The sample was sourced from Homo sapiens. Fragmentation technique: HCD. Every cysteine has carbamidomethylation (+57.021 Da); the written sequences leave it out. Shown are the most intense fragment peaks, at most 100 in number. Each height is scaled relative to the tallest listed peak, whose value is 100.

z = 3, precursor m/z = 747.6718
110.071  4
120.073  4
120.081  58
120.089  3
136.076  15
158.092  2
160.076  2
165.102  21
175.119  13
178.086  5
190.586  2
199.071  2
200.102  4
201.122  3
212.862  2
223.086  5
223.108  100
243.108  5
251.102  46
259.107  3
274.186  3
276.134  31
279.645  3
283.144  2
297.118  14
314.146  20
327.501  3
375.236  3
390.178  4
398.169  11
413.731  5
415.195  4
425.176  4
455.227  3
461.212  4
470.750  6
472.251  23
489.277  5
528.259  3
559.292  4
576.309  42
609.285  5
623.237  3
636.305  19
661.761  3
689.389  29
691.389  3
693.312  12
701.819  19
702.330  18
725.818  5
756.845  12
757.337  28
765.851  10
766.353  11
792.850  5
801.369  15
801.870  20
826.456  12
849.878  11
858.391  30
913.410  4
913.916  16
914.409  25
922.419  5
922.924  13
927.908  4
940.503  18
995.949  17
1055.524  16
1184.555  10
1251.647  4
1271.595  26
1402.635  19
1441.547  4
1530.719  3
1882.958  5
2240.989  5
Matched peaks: {"immonium H": 110.071, "immonium F": 120.081, "immonium Y": 136.076, "y1-NH3": 158.092, "y1": 175.119, "internal-AQ": 200.102, "internal-LS": 201.122, "a2": 223.108, "internal-QN": 243.108, "b2": 251.102, "y2": 274.186, "internal-FQ": 276.134, "internal-QNA": 314.146, "y3": 375.236, "internal-FQN": 390.178, "b3": 398.169, "y7²⁺": 413.731, "internal-FQNA": 461.212, "y8²⁺": 470.750, "y4-NH3": 472.251, "y4": 489.277, "y9²⁺": 528.259, "y5-NH3": 559.292, "y5": 576.309, "b5-NH3": 623.237, "y11²⁺": 636.305, "y6": 689.389, "y12²⁺": 701.819, "y13-H2O²⁺": 756.845, "y13-NH3²⁺": 757.337, "y13²⁺": 765.851, "y13²⁺ 13C": 766.353, "y14-NH3²⁺": 792.850, "y14²⁺": 801.369, "y14²⁺ 13C": 801.870, "y7": 826.456, "y15-NH3²⁺": 849.878, "y15²⁺": 858.391, "y16-H2O²⁺": 913.410, "y16-NH3²⁺": 913.916, "y16²⁺": 922.419, "y8": 940.503, "y17²⁺": 995.949, "y9": 1055.524, "y10": 1184.555, "y11": 1271.595, "y12": 1402.635, "y13": 1530.719, "prec": 2240.989}
Candidates, best first:
* SYFQNAQMSEDNHLSNTVR [99%]
Modified residues: none
Formula: C93H141N29O34S
Monoisotopic mass: 2239.9916 Da
Share of listed intensity explained: 81%
Cleavages seen: 17 of 18
Protein match: Presenilin-1 (PSEN1, P49768)
Protein positions: 9-27
Organism: Homo sapiens
Stretches of unproven order: S1-Y2